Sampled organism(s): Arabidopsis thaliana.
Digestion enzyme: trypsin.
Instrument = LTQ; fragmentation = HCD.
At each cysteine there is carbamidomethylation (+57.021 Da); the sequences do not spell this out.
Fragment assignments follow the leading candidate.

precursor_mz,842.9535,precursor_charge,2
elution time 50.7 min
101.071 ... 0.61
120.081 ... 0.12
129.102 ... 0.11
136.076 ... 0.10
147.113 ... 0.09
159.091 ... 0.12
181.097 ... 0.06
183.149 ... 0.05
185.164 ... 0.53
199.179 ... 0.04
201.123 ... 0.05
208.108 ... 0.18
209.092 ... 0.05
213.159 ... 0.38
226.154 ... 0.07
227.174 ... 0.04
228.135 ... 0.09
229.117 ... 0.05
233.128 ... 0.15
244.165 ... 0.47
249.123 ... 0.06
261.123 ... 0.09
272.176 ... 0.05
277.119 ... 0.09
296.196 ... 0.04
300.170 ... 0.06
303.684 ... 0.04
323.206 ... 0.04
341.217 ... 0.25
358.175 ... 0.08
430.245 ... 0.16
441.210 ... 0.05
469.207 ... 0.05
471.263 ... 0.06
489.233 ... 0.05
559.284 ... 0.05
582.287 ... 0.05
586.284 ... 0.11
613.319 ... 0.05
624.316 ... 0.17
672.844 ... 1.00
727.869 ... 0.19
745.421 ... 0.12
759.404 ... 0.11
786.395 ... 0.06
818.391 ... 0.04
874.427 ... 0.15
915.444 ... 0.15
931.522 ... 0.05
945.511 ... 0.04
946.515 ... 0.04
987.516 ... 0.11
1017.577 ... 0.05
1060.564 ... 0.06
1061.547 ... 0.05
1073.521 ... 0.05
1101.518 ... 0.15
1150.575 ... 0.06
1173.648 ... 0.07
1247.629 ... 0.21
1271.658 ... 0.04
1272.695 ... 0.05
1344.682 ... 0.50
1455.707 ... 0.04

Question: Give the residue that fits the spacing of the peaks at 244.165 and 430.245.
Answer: Spacing 186.080 -> tryptophan (W), residue mass 186.079.

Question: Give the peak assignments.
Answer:
* 147.113 = y1 +K
* 244.165 = y2 +P
* 430.245 = y3 +W
* 559.284 = y4 +E
* 759.404 = y6 +SI
* 874.427 = y7 +D
* 987.516 = y8 +I
* 1150.575 = y9 +Y
* 1247.629 = y10 +P
* 624.316 = y10^2
* 1344.682 = y11 +P
* 672.844 = y11^2
* 213.159 = b2 +LV
* 341.217 = b3 +Q
* 129.102 = y1-H2O
* 226.154 = y2-H2O
* 1455.707 = y12-NH3
* 727.869 = y12-H2O^2
* 323.206 = b3-H2O
* 185.164 = a2
* 201.123 = internal SI
* 228.135 = internal VQ
* 229.117 = internal ID
* 233.128 = internal PY-CO
* 261.123 = internal PY
* 358.175 = internal PPY
* 489.233 = internal PYID
* 586.284 = internal PPYID
* 101.071 = Imm-Q
* 136.076 = Imm-Y
* 159.091 = Imm-W

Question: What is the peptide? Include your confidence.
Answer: LVQPPYIDSIEWPK
Match probability: 0.99
Likely interfering peptide: ILSVVLESVPVSSSIR (2+), giving b2 227.174, y7 745.421, y9 931.522, y10 1060.564, y11 1173.648